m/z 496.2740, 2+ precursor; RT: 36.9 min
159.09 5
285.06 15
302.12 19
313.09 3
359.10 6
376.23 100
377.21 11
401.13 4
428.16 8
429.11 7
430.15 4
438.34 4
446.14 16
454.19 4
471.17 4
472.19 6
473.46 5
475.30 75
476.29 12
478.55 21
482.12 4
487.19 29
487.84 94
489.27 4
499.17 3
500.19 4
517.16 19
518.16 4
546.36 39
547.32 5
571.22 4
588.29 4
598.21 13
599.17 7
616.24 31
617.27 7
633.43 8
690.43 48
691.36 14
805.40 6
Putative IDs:
- WDGSAVK(+229.16): 99%
Modified residues: a TMT 6/10/11-plex tag on K7
Elemental formula: C42[13C]4H71N10[15N]O13
Explained intensity: 74%
Source protein: Signal peptidase complex subunit 2 (SPCS2, Q15005)
Protein positions: 51-57
Peak assignments:
376.23: y1
475.30: y2
690.43: y5
546.36: y3
616.24: b6
487.19: precursor-H2O++
517.16: b5
302.12: b2
446.14: b4
285.06: b2-NH3
691.36: y5 isotope
598.21: b6-H2O
476.29: y2 isotope
377.21: y1 isotope
633.43: y4
428.16: b4-H2O
617.27: b6 isotope
359.10: b3
805.40: y6
547.32: y3 isotope
518.16: b5 isotope
500.19: b5-NH3
588.29: a6
489.27: a5
499.17: b5-H2O

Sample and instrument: Organism of origin: Homo sapiens. Chemoproteomic target identification for a tau-aggregate clearing compound: SH-SY5Y cells were treated with photoaffinity/alkyne probe compounds with or without excess competitor compound, and probe-labelled proteins were enriched and quantified by TMT multiplexing. The study aims to find the protein targets (e.g. ER thioredoxin-domain proteins) that mediate tau aggregate clearance. enzyme=trypsin. Instrument and fragmentation method: Orbitrap Fusion Lumos, CID. MS2 resolution: low (0.5 m/z tolerance).